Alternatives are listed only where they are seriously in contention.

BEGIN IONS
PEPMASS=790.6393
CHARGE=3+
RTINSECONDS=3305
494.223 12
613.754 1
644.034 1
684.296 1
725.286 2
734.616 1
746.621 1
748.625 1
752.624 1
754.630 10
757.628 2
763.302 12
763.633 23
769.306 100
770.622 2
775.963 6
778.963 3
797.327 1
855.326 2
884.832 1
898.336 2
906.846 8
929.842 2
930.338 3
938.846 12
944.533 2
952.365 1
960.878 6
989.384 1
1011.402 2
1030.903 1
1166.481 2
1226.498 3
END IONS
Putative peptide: not identified
Neutral mass: 2368.896 Da

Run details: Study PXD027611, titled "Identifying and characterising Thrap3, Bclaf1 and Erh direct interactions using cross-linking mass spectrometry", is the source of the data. The origin of the sample is Mus musculus. Proteolytic enzyme: trypsin. For these measurements the instrument was Orbitrap Fusion Lumos and fragmentation was done by CID.